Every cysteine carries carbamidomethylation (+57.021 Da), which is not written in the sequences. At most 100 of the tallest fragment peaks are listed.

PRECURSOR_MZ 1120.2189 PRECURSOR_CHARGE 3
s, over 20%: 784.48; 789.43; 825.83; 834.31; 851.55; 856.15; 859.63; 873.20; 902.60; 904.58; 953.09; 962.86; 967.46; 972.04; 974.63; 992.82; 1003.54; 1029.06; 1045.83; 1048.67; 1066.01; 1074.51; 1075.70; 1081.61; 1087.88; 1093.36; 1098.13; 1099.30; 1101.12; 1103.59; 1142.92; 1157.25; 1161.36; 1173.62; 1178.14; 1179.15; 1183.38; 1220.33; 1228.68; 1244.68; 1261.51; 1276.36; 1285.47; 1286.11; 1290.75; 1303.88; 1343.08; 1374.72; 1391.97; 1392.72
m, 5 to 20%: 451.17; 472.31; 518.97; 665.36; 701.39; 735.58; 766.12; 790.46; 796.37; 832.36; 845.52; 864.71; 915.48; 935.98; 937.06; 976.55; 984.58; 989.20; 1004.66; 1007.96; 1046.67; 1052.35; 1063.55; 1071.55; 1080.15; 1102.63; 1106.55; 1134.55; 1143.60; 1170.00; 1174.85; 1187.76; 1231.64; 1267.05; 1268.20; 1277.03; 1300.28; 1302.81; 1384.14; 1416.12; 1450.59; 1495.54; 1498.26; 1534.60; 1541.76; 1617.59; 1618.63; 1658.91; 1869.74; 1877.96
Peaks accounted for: 789.43 [y7]; 790.46 [y7 iso1]; 859.63 [b8]; 902.60 [y8]; 992.82 [b19++]; 1003.54 [y9]; 1004.66 [y9 iso1]; 1074.51 [y10]; 1075.70 [y10 iso1]; 1093.36 [b21++]; 1142.92 [b22++]; 1157.25 [y22++]; 1173.62 [y11]; 1178.14 [b23++]; 1228.68 [b24++]; 1276.36 [b25-H2O++]; 1285.47 [b25++]; 1302.81 [y12]; 1343.08 [b26++]; 1541.76 [b30++]; 1869.74 [y17]
ID: VLHQNPAVADPM[Oxidation]GAAFDYAAEVATIDVDALTR as its M+1 isotope
Confidence in the match: 40%
Other contenders: VLHQN[Deamidated]PAVADPM[Oxidation]GAAFDYAAEVATIDVDALTR, 20%; VLHQ[Deamidated]NPAVADPM[Oxidation]GAAFDYAAEVATIDVDALTR, 10%
Neutral mass: 3357.635 Da (M+1 peak)

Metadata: The biological material was derived from Mycobacterium tuberculosis variant bovis BCG. Recorded for this sample: strain: BCG; material: membrane vesicles; extract: SDS-PAGE in-gel tryptic digest. Digestion was done with trypsin. The peptides were measured on LTQ Orbitrap Velos Pro. Fragment tolerance: 0.5 m/z.